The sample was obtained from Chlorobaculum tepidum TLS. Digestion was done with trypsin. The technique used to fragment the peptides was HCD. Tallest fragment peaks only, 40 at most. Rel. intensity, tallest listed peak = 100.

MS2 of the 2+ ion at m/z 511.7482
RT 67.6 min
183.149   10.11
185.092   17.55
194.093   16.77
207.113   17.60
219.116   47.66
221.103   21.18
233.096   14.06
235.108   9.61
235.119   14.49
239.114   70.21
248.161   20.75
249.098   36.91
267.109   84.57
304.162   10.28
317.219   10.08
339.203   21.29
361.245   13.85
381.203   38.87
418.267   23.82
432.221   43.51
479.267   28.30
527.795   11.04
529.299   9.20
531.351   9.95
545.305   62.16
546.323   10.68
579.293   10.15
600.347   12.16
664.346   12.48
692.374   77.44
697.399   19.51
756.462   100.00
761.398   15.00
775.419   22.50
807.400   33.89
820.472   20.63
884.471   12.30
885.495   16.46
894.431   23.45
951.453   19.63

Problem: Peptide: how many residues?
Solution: The peptide has 9 residues.

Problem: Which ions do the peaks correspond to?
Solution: 304.162 (y2 +ER), 432.221 (y3 +Q), 545.305 (y4 +L), 692.374 (y5 +F), 807.400 (y6 +D), 894.431 (y7 +S), 951.453 (y8 +G)

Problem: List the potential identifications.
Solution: AGSDFLQER
Conf.: secure

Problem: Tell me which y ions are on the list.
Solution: y2, y3, y4, y5, y6, y7 and y8.

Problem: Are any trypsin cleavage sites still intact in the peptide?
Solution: No missed cleavages.

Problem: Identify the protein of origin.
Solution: Amine oxidase domain-containing protein (CT1357, Q8KCQ6), residues 39 to 47.

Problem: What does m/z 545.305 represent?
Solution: For m/z 545.305, the assignment is y4: the last 4 residues (LQER), charge 1+.